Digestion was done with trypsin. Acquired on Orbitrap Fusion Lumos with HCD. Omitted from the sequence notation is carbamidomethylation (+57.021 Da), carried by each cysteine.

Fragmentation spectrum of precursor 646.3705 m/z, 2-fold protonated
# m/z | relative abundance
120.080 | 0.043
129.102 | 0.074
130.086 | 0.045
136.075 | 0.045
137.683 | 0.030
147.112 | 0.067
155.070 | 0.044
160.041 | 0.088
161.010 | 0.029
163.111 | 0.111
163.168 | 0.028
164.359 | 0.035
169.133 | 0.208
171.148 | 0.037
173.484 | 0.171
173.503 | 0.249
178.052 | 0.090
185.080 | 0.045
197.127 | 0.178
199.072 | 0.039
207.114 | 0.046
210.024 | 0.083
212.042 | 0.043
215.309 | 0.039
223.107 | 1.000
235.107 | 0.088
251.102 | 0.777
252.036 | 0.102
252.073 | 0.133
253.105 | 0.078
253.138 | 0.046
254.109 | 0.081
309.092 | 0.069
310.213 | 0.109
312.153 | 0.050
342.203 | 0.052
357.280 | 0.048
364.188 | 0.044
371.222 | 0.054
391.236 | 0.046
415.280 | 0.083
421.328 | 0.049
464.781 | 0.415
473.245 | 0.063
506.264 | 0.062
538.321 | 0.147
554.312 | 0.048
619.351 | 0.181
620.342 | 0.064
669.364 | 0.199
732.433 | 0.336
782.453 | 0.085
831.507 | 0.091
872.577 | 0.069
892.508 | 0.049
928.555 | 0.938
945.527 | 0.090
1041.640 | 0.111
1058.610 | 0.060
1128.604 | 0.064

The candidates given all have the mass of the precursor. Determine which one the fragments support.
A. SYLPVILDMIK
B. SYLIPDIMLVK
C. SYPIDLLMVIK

Answer: A
Matched ions (b and y): 11 for A, 6 for B and 4 for C.

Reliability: 99%
Fragment assignments: y1-H2O = 129.102; y1-NH3 = 130.086; Imm-Y = 136.075; y1 = 147.112; internal-PV-CO = 169.133; internal-PV = 197.127; a2 = 223.107; b2 = 251.102; internal-LPV = 310.213; internal-ILD = 342.203; b3 = 364.188; y3 = 391.236; y8++ = 464.781; internal-ILDM = 473.245; y4 = 506.264; internal-PVILD = 538.321; y5 = 619.351; internal-PVILDM = 669.364; y6 = 732.433; y7 = 831.507; y8 = 928.555; y9 = 1041.640